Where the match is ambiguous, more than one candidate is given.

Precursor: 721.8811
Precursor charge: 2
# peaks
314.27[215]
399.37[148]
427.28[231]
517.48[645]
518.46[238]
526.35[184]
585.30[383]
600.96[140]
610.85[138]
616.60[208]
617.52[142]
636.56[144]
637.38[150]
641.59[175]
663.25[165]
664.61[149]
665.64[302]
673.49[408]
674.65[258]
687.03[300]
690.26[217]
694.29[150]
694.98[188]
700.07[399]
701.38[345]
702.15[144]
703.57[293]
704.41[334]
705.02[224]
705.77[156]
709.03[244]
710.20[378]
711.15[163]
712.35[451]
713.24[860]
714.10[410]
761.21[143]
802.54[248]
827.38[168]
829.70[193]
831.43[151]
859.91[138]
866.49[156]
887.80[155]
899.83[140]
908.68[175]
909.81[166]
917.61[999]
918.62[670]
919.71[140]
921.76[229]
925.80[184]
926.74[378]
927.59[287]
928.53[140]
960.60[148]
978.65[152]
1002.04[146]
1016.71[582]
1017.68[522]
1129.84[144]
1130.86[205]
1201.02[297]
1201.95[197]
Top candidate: LEALVDEGVGDVAR, 0.99
Mods: none; Chemical formula: C61H103N17O23; Calculated mass: 1441.7413 Da; Precursor error: +4.4 ppm; Intensity explained: 43%; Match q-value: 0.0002; Measured neutral mass: 1441.748 Da; Order taken from the database: G10-R14
Fragment assignments: 517.48 y5 | 616.60 y6 | 673.49 y7 | 802.54 y8 | 917.61 y9 | 1016.71 y10 | 1129.84 y11 | 600.96 y12(2+) | 665.64 y13(2+) | 314.27 b3 | 427.28 b4 | 526.35 b5 | 641.59 b6 | 926.74 b9 | 908.68 b9-H2O | 399.37 a4 | 713.24 p-H2O(2+) | 518.46 y5 13C | 918.62 y9 13C | 927.59 b9 13C

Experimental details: The sample originates from Selaginella moellendorffii. Experimental condition: run type: fraction series; material: green tissue; extract: native protein extract, size exclusion chromatography; fraction: SEC fraction 05. The peptides come from proteins digested with trypsin. Acquired on Orbitrap Fusion Lumos. Fragments were measured at unit resolution, so match them within 0.5 m/z.